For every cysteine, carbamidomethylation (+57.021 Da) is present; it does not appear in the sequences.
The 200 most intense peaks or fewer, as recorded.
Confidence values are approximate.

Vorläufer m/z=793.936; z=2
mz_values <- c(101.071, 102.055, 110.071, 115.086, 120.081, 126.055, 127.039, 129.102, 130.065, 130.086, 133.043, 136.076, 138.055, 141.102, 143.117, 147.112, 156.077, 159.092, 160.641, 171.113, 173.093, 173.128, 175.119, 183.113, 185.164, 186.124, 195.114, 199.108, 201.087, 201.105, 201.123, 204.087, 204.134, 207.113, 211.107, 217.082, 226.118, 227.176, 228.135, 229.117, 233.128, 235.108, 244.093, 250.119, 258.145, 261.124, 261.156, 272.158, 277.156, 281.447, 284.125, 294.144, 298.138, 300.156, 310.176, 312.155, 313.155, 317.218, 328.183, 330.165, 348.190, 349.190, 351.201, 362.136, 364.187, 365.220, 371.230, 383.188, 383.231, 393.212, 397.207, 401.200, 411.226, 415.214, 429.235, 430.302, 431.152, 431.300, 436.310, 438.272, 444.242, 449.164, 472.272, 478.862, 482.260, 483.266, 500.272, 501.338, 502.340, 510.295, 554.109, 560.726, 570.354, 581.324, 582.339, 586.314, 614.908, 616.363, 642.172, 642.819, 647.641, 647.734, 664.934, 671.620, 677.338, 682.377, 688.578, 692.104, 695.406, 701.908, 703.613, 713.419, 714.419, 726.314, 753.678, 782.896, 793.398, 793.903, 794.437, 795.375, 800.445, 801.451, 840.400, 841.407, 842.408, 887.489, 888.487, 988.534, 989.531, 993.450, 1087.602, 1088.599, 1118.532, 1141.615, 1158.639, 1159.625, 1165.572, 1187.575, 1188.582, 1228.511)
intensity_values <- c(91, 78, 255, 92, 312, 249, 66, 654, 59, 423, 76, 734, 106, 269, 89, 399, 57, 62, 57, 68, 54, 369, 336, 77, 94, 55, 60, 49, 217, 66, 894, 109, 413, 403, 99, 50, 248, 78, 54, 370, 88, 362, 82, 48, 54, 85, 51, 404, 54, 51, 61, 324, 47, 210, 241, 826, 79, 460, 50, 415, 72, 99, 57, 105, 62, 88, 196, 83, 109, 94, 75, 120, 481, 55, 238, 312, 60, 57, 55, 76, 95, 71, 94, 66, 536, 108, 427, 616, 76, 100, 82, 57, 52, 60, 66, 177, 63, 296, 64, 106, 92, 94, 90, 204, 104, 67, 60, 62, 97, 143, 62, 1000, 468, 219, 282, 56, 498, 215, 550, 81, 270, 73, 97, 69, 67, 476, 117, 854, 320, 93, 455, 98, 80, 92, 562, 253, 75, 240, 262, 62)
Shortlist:
1) EVTVAVTSSPN[+0.9840]AILGK, 99%
Modified residues: deamidation on N11 | Chemical formula: C69H119N17O25 | Explained intensity: 54% | Bond coverage: 14 of 15 | Protein's organism: Homo sapiens | Observed mass: 1585.857 Da | Order not fixed by the main ion series: E1-V2
Peaks accounted for:
  102.055 a(1)+
  129.102 y(1)-H2O+
  130.086 y(1)-NH3+
  143.117 int VA-CO
  147.112 y(1)+
  171.113 int VA
  186.124 y(2)-H2O+
  201.123 a(2)+
  204.134 y(2)+
  211.107 b(2)-H2O+
  227.176 int IL
  229.117 b(2)+
  272.158 int TVA
  284.125 int PN[+0.9840]A
  300.156 int N[+0.9840]AI
  312.155 b(3)-H2O+
  317.218 y(3)+
  330.165 b(3)+
  371.230 int VTVA
  397.207 int PN[+0.9840]AI
  411.226 b(4)-H2O+
  429.235 b(4)+
  430.302 y(4)+
  444.242 y(9)++
  472.272 a(5)+
  482.260 b(5)-H2O+
  483.266 b(5)-H2O+ iso1
  500.272 b(5)+
  501.338 y(5)+
  502.340 y(5)+ iso1
  510.295 int PN[+0.9840]AIL
  581.324 b(6)-H2O+
  616.363 y(6)+
  682.377 b(7)-H2O+
  713.419 y(7)+
  714.419 y(7)+ iso1
  800.445 y(8)+
  801.451 y(8)+ iso1
  887.489 y(9)+
  888.487 y(9)+ iso1
  988.534 y(10)+
  989.531 y(10)+ iso1
  1087.602 y(11)+
  1088.599 y(11)+ iso1
  1141.615 y(12)-NH3+
  1158.639 y(12)+

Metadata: Sample species: Homo sapiens. Experimental condition: material: ejaculated spermatozoa. The enzyme used for digestion was trypsin. Fragmentation technique: HCD.